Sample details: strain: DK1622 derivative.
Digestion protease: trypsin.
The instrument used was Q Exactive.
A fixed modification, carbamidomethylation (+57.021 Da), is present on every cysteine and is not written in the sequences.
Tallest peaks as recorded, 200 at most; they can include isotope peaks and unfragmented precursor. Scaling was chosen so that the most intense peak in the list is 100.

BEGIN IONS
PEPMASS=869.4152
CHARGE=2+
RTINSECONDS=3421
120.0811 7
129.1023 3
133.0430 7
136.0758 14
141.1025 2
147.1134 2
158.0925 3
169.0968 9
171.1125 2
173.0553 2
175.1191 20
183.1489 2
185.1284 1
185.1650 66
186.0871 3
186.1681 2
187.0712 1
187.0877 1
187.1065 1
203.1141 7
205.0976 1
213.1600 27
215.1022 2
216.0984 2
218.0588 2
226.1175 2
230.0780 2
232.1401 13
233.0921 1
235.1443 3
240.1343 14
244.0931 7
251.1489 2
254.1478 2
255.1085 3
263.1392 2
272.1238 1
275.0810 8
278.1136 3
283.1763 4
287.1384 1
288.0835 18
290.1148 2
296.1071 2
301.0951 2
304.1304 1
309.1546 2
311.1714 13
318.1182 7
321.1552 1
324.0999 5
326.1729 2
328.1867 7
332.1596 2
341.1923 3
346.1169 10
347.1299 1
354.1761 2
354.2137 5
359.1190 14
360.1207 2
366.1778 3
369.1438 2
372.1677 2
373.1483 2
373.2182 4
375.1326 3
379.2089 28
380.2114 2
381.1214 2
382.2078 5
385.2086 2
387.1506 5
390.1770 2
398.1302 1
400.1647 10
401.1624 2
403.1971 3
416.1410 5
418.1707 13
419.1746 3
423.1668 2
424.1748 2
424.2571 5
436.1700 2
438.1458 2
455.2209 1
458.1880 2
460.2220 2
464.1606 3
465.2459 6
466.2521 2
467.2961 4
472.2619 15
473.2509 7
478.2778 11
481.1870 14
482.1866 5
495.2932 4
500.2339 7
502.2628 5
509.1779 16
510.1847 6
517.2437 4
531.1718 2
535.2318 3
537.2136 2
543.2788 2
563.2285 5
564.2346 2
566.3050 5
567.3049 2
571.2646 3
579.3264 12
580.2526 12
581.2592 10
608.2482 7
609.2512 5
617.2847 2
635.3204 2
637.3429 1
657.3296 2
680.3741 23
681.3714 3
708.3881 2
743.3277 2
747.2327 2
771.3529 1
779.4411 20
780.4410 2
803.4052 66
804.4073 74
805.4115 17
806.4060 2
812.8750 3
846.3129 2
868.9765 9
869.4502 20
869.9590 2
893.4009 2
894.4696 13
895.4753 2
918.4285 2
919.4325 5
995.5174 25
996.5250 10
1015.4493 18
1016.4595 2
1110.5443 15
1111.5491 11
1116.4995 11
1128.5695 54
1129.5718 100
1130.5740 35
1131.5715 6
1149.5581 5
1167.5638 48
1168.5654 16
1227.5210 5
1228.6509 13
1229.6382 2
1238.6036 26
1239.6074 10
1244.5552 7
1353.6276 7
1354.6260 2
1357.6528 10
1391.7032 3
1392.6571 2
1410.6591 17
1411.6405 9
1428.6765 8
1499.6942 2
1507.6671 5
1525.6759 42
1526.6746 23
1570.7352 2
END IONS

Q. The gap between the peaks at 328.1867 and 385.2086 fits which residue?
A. Difference 57.0219, in line with glycine (G) (residue mass 57.0215).

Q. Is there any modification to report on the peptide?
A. No modification to report.

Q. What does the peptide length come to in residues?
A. Its length is 17 residues.

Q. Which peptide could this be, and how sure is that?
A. IVDGDAGDTDVTTVFGR
Assignment confidence: 0.99

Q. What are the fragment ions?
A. 185.1650 is a2, 1167.5638 is y11, 1525.6759 is y15, 379.2089 is y3, 213.1600 is b2, 1238.6036 is y12, 995.5174 is y9, 680.3741 is y6, 1526.6746 is y15 M+1, 175.1191 is y1, 779.4411 is y7, 288.0835 is int(DGD), 1410.6591 is y14, 1168.5654 is y11 M+1, 1110.5443 is y10, 359.1190 is int(DGDA), 232.1401 is y2, 894.4696 is y8, 579.3264 is y5, 478.2778 is y4, 1111.5491 is y10 M+1, 996.5250 is y9 M+1, 1239.6074 is y12 M+1, 328.1867 is b3, 1353.6276 is y13, 120.0811 is Imm-F, 500.2339 is b5, 244.0931 is int(GDA), 1149.5581 is y11-H2O, 1507.6671 is y15-H2O, 387.1506 is int(VDGD), 158.0925 is y1-NH3, 812.8750 is y16++, 681.3714 is y6 M+1, 186.1681 is a2 M+1, 380.2114 is y3 M+1, 1354.6260 is y13 M+1, 780.4410 is y7 M+1, 895.4753 is y8 M+1, 360.1207 is int(DGDA) M+1, 743.3277 is b8, 385.2086 is b4, 272.1238 is int(VDG)
Apparently also in the isolation window: APAAALQTPWDDEPTR [z=2] - 169.0968 is b2, 240.1343 is b3, 311.1714 is b4, 373.2182 is y3, 382.2078 is b5, 495.2932 is b6, 502.2628 is y4, 617.2847 is y5, 1015.4493 is y8, 1116.4995 is y9, 1244.5552 is y10, 1428.6765 is y12